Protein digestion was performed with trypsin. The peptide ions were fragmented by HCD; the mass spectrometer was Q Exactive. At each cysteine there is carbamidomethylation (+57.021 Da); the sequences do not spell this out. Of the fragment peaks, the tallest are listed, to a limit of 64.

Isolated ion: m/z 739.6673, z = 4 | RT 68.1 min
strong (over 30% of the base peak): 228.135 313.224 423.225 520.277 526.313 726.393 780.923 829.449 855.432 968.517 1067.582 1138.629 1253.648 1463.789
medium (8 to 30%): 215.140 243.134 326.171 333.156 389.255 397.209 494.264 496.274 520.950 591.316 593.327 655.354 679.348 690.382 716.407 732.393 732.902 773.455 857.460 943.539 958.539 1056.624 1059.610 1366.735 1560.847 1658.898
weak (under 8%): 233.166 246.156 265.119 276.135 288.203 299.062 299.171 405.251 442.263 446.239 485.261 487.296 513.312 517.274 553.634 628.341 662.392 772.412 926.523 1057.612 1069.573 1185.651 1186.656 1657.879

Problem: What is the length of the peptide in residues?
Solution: Residues: 28.

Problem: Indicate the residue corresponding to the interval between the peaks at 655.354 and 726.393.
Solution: With a residue mass of 71.037, alanine (A) matches the gap of 71.039.

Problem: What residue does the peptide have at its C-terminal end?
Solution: R (arginine).

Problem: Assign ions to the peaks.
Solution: 215.140: internal-TL | 228.135: b3 | 243.134: internal-IE | 276.135: internal-QF | 288.203: y2 | 299.171: internal-IGQ | 313.224: internal-LAK | 326.171: internal-PLD | 333.156: internal-GQF | 389.255: y3 | 397.209: internal-PLDA | 405.251: internal-PPPL | 423.225: internal-PPLD | 446.239: internal-IGQF | 494.264: internal-PPLDA | 496.274: internal-PLDAV | 520.277: internal-PPPLD | 520.950: y14+++ | 526.313: y4 | 591.316: internal-PPPLDA | 593.327: internal-PPLDAV | 655.354: y5 | 726.393: y6 | 732.393: y13++ | 772.412: y14-NH3++ | 780.923: y14++ | 829.449: y15++ | 855.432: y7 | 968.517: y8 | 1056.624: b11 | 1067.582: y9 | 1138.629: y10 | 1253.648: y11 | 1366.735: y12 | 1463.789: y13 | 1560.847: y14 | 1657.879: y15

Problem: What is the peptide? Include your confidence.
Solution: LGGIGQFLAKAIEPPPLDAVIEAEHTLR (99%)

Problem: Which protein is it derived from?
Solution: ATP-dependent RNA helicase A (DHX9, Q08211), residues 810 to 837.

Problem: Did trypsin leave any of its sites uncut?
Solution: The missed-cleavage count is 1, with no cut after K10.